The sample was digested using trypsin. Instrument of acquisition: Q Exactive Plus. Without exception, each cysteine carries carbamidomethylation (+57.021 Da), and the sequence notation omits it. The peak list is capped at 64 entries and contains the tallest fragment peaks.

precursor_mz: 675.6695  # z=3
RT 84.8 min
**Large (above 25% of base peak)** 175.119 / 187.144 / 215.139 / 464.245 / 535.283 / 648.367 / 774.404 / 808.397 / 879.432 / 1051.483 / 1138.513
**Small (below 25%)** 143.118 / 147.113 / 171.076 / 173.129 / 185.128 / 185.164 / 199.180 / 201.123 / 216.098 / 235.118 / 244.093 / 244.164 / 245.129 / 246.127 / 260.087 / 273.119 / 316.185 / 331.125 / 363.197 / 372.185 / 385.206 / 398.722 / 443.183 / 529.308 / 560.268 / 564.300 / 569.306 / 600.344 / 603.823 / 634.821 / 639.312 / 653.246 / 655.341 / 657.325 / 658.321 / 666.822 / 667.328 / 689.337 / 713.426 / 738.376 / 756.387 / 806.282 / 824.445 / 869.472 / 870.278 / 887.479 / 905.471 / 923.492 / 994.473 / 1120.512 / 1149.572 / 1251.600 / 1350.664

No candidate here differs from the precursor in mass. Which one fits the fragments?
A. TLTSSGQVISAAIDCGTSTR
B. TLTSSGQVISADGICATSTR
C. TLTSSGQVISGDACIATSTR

TLTSSGQVISGDACIATSTR, choice C. The b and y ions that match come to 11 for A, 13 for B and 15 for C.

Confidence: 0.99
Fragment matches: int(IS-CO) at 173.129 | y1 at 175.119 | int(IA) at 185.128 | a2 at 187.144 | int(IS) at 201.123 | b2 at 215.139 | int(GDA) at 244.093 | int(SGD) at 260.087 | int(SGQ) at 273.119 | b3 at 316.185 | int(SGDA) at 331.125 | y3 at 363.197 | int(SGQV) at 372.185 | b4-H2O at 385.206 | y4 at 464.245 | y5 at 535.283 | y6 at 648.367 | b7-H2O at 657.325 | y13-NH3^2 at 667.328 | b8-H2O at 756.387 | b8 at 774.404 | y7 at 808.397 | b9-H2O at 869.472 | y8 at 879.432 | b9 at 887.479 | y10 at 1051.483 | y11-H2O at 1120.512 | y11 at 1138.513 | y12 at 1251.600 | y13 at 1350.664